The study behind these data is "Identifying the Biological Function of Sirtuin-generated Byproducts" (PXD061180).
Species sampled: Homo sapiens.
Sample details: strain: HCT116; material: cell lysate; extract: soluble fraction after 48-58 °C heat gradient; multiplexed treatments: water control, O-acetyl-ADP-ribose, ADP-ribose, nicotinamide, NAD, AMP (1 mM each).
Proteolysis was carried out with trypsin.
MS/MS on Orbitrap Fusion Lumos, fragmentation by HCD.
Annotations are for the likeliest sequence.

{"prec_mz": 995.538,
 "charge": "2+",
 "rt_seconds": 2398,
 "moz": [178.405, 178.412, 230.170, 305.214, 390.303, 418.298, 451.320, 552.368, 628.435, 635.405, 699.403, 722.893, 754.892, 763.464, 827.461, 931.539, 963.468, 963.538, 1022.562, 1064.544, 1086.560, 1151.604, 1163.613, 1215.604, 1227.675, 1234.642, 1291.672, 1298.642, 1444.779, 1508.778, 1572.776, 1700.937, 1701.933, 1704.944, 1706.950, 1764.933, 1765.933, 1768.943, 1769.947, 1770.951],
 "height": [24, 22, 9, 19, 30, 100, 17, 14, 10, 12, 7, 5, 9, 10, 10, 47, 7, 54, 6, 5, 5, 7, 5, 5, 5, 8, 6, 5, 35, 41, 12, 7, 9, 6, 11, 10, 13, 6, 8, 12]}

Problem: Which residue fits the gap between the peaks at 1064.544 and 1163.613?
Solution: Here the gap is 99.069, a match for valine (V) with its residue mass of 99.068.

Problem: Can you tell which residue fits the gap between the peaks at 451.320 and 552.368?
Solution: The distance between the peaks is 101.048, which fits the residue mass of threonine (T), 101.048.

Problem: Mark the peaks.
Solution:
305.214,tag ion
390.303,a1
418.298,b1
451.320,y1
552.368,y2
628.435,b3
635.405,y3-CH4SO
699.403,y3
763.464,y4-CH4SO
827.461,y4
963.538,p-CH4SO++
1022.562,y6-CH4SO
1064.544,b6
1086.560,y6
1151.604,y7-CH4SO
1163.613,b7
1215.604,y7
1227.675,b8-CH4SO
1291.672,b8
1298.642,y8-CH4SO
1508.778,y10-CH4SO
1572.776,y10

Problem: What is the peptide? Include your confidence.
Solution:
1) (+304.21)-LPLM(+15.99)EC(+57.02)VQM(+15.99)TK(+304.21), very strong, 99%